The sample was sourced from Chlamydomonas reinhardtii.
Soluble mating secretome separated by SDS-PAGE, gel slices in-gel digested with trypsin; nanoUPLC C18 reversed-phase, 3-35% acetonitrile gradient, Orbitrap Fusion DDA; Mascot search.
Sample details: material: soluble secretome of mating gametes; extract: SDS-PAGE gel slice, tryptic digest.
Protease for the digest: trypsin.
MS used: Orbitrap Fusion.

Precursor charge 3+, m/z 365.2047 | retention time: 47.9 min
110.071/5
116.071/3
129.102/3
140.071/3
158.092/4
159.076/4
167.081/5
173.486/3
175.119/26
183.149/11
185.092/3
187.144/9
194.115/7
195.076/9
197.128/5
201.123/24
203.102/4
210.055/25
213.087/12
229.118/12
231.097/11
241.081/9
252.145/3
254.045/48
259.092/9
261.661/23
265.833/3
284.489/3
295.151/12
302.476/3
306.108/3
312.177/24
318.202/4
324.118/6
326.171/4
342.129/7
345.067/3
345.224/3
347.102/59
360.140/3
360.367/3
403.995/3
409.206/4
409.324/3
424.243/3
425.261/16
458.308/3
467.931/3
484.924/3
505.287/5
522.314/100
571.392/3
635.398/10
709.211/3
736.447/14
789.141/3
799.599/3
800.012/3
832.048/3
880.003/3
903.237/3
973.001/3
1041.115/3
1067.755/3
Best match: VEETLPIHR
Conf.: very high, 99%
PTMs: none
Formula: C48H80N14O15
Theoretical neutral mass: 1092.5928 Da
Bonds covered: 7 of 8
Stretches of unproven order: V1-E2
Fragment matches: 110.071 = immonium H, 158.092 = y1-NH3, 175.119 = y1, 201.123 = a2, 203.102 = int ET-CO, 213.087 = int ET-H2O, 229.118 = b2, 231.097 = int ET, 241.081 = int EE-H2O, 259.092 = int EE, 261.661 = y4++, 295.151 = y2-NH3, 312.177 = y2, 318.202 = y5++, 342.129 = int EET-H2O, 360.140 = int EET, 424.243 = y7-H2O++, 425.261 = y3, 505.287 = y4-NH3, 522.314 = y4, 635.398 = y5, 736.447 = y6